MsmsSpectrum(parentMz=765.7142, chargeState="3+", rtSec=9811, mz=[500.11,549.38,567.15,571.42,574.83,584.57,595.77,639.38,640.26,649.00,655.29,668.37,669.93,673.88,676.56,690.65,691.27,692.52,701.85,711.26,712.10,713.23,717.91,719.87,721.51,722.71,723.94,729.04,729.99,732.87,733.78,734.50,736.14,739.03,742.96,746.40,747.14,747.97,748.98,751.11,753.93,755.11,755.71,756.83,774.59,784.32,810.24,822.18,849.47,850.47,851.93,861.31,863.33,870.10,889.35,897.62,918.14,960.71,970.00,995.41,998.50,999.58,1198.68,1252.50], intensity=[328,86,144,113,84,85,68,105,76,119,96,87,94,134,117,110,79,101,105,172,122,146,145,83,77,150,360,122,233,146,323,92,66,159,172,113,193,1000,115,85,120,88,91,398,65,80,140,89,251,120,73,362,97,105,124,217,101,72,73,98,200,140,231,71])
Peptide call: [TMT6plex]-IVEYDYDAVHDDELTIR [very high, 99%]
Molecular formula: C99[13C]4H156N23[15N]O35; Monoisotopic mass: 2294.1269 Da; Precursor error: -2.7 ppm; Intensity explained: 29%; Source protein: CD2-associated protein (Cd2ap, F1LRS8); Measured neutral mass: 2294.121 Da; Peptide ends: one end was not made by the enzyme; Order not shown by the fragments: I1-E3, Y6-A8, D12-E13, L14-R17
Assigned peaks: y8 2+ = 500.11, y9 2+ = 549.38, b3 = 571.42, b10 2+ = 717.91, y12 2+ = 723.94, b4 = 734.50, y6 = 746.40, b5 = 849.47, b5 isotope = 850.47, y7 = 861.31, b13 2+ = 897.62, y8 = 998.50, y8 isotope = 999.58, b8 = 1198.68

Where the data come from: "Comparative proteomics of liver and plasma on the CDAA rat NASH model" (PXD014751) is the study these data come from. Origin (species): Rattus norvegicus. Experimental condition: strain: Han Wistar (RjHan:WI); time: 12 weeks on diet; diet: CDAA and CSAA animals mixed in one TMT plex. Protein cleavage by trypsin. Acquisition details: instrument Orbitrap Fusion Lumos, fragmentation CID. The fragment scans are low resolution (about ±0.5 m/z).